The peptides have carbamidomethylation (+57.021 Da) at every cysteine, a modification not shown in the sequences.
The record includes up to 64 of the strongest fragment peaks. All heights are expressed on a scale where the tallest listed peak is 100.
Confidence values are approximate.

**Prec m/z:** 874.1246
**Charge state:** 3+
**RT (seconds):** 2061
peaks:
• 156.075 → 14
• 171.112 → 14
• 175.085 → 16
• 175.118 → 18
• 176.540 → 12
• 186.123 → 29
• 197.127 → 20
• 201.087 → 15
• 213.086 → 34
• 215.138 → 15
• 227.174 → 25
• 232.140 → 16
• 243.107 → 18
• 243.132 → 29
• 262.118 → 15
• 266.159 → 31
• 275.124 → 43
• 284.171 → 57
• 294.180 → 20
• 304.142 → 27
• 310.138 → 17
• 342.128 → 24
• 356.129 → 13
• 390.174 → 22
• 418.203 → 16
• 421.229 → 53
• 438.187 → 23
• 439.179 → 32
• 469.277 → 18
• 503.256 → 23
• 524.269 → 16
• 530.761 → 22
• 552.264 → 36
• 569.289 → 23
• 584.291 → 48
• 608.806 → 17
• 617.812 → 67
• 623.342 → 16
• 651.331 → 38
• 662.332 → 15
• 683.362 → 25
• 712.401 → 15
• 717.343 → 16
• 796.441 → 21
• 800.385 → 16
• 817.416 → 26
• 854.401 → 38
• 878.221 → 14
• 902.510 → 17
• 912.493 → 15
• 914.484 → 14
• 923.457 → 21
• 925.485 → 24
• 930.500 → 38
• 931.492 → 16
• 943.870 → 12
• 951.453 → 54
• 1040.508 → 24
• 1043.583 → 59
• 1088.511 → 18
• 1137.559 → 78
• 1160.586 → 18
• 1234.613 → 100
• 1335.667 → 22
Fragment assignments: y_2 (284.171) | y_3 (421.229) | y_4 (584.291) | y_5 (683.362) | y_6 (796.441) | y_7 (925.485) | y_8 (1040.508) | y_9 (1137.559) | y_9²⁺ (569.289) | y_10 (1234.613) | y_10²⁺ (617.812) | y_11 (1335.667) | b_2 (186.123) | b_7 (817.416) | b_8 (930.500) | b_9 (1043.583) | y_2-H2O (266.159) | y_10-H2O²⁺ (608.806) | b_7-NH3 (800.385) | b_8-H2O (912.493) | b_20-NH3²⁺ (1160.586) | a_8 (902.510) | internal PD (213.086) | internal EI-CO (215.138) | internal II (227.174) | internal NQ (243.107) | internal EI (243.132) | internal FN (262.118) | internal HH (275.124) | internal PPD (310.138) | internal PDE (342.128) | internal FNQ (390.174) | internal YHH (438.187) | internal PPDE (439.179) | internal NQII (469.277) | internal IFNQ (503.256) | internal PPDEI (552.264) | internal PPDEIV (651.331) | internal PDEIVY (717.343)
Proposed sequence: GKEIFNQIILETPPDEIVYHHK
P(correct): 0.99
Mods: none
Molecular formula: C121H186N30O35
Monoisotopic mass: 2619.3697 Da
Share of listed intensity explained: 72%
Backbone bonds with an ion: 14 of 21
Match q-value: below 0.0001
Protein: Uncharacterized protein (Fjoh_1526, A5FJR0)
Residues: 168-189
Species: Flavobacterium johnsoniae
Observed mass: 2619.352 Da
Order not shown by the fragments: G1-K2, E3-Q7, L10-E11, H21-K22

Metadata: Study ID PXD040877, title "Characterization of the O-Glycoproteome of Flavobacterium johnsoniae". Taxon: Flavobacterium johnsoniae UW101. Sample details: strain: UW101; material: soluble fraction; extract: SDS-PAGE gel bands, trypsin digest. The proteins had been digested by trypsin. Data acquired on Orbitrap Fusion Lumos.